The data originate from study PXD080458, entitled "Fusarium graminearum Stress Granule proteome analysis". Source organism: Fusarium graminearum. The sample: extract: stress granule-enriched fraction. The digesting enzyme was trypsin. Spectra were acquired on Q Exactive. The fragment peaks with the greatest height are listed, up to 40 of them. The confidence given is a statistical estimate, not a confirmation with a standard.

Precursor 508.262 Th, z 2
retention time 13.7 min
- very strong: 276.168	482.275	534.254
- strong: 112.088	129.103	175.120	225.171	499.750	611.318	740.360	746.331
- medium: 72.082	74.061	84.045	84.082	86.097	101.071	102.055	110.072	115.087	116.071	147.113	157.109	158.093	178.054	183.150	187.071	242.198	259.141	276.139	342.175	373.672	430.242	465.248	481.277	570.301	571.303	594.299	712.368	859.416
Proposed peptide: RLPDEETR, 0.99
Theoretical neutral mass: 1014.5094 Da | Explained intensity: 71% | Bonds covered: 6 of 7 | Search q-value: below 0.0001 | Protein: BAR domain-containing protein (FUG_LOCUS511744, A0A4E9EJM3) | Location: 590-597 | Order not shown by the fragments: P3-D4
Peak labels:
immonium T: 74.061
immonium E-H2O: 84.045
immonium L/I: 86.097
immonium E: 102.055
immonium R-NH3: 112.088
y1-H2O: 157.109
y1-NH3: 158.093
y1: 175.120
a2: 242.198
y2-NH3: 259.141
y2: 276.168
y6 2+: 373.672
b4-NH3: 465.248
b4: 482.275
prec-NH3 2+: 499.750
y4: 534.254
b5: 611.318
a6: 712.368
b6: 740.360
y6: 746.331
y7: 859.416